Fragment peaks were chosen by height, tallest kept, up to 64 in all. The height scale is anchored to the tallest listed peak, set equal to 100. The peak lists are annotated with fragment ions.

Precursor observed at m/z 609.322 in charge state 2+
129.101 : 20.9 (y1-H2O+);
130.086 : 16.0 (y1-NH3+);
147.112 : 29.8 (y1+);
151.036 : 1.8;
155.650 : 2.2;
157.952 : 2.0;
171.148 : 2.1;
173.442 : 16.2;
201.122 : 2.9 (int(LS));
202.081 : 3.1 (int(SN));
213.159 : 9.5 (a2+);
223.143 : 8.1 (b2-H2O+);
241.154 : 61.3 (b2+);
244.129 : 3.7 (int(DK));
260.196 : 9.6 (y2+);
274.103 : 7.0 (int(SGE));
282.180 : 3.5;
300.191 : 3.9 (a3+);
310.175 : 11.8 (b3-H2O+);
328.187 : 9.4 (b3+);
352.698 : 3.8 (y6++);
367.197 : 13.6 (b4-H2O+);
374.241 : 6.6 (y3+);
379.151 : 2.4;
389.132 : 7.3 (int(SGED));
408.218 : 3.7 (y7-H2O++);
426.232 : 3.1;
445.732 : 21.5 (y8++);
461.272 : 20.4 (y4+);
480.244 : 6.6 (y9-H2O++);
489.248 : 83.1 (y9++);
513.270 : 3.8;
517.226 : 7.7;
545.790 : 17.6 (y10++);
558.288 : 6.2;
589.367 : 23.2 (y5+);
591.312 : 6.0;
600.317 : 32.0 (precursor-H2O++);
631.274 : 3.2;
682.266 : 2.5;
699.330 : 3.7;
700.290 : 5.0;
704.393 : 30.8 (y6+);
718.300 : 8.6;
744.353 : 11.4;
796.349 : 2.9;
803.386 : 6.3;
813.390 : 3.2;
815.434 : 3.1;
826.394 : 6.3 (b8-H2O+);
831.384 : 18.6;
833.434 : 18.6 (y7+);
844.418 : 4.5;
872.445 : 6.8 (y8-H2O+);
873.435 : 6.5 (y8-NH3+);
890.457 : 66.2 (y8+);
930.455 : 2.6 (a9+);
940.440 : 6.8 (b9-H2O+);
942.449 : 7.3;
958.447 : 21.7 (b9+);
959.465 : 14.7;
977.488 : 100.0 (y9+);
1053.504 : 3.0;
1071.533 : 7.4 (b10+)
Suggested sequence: [Formyl]-VLSGEDKSNIK - leaning
Precursor neutral mass: 1216.629 Da

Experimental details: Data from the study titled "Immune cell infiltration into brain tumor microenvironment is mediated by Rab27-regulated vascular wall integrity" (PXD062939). The sample derives from Mus musculus. The study asks how the small GTPase Rab27 shapes brain vascular integrity and immune cell entry into brain tumors. CD31-positive endothelial cells were sorted from brains of Rab27a/b double heterozygous and double knockout mice, from normal brain and from GL261 glioma tumors, and compared by label-free proteomics. Digestion: trypsin. Spectrometer: Orbitrap Fusion.